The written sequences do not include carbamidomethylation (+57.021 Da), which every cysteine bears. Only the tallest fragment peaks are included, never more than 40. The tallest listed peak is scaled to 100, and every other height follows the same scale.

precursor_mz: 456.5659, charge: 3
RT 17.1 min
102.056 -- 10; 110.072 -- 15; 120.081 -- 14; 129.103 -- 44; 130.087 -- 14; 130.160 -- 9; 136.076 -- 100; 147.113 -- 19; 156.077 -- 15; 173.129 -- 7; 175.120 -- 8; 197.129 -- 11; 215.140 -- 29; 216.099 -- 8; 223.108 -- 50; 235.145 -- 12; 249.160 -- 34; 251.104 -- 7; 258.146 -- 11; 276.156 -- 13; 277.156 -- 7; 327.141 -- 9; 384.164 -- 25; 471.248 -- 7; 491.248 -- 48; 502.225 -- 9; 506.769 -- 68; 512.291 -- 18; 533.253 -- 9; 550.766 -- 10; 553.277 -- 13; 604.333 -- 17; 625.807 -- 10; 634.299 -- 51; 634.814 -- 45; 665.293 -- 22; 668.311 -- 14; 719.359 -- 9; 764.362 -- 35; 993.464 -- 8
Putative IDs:
* VYRETDLSQEK (99%)
Modifications: none; Formula: C58H94N16O22; Mass error: +2.2 ppm; Matched intensity: 48%; Backbone bonds with an ion: 7 of 10; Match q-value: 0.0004; Observed mass: 1366.676 Da; Order taken from the database: R3-T5, S8-Q9
Fragment assignments: 102.056 Imm-E, 129.103 y1-18, 130.087 y1-17, 136.076 Imm-Y, 147.113 y1, 216.099 int. SQ, 235.145 a2, 258.146 y2-18, 276.156 y2, 491.248 y4, 502.225 int. RETD, 553.277 y9^2, 604.333 y5, 625.807 y10-18^2, 634.814 y10^2, 719.359 y6, 764.362 b6

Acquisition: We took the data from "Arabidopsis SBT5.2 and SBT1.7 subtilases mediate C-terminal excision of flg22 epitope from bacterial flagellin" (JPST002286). Experimental condition: organism: Arabidopsis thaliana; strain: Columbia; material: submerged culture medium; genotype: wild type; medium: B5 liquid medium with 1% sucrose; extract: Lys-C/trypsin digest. The proteins had been digested by trypsin. Instrument: Q Exactive; fragmentation: HCD.